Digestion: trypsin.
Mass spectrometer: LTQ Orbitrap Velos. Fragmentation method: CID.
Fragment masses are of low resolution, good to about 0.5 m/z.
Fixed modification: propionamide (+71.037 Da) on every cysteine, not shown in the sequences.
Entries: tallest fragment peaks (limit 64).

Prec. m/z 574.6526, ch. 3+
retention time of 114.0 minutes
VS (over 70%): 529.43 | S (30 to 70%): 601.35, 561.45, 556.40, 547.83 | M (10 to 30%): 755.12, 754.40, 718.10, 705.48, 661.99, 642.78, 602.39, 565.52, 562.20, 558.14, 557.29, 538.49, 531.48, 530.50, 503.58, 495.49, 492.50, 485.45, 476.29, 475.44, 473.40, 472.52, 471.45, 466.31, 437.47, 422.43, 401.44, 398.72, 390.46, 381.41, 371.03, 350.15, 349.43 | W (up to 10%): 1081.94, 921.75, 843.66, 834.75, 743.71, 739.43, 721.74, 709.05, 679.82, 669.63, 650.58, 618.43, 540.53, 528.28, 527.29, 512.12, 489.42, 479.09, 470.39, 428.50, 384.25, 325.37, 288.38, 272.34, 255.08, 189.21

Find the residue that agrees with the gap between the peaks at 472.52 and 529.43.
Delta = 56.91; match: glycine (G) (residue mass 57.02).

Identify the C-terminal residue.
R (arginine).

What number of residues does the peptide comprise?
17 residues in total.

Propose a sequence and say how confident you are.
  DVGSELPPEGVLGALLR (prob. 99%)

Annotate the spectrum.
529.43: y5 | 561.45: y11^2 | 601.35: b6 | 642.78: y6 | 472.52: y4 | 401.44: y3 | 530.50: y5+i | 602.39: b6+i | 718.10: b15^2 | 470.39: b5-H2O | 288.38: y2 | 272.34: b3 | 709.05: b15-H2O^2

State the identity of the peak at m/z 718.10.
What appears at m/z 718.10 is b15^2, namely the first 15 residues (DVGSELPPEGVLGAL), charge 2+.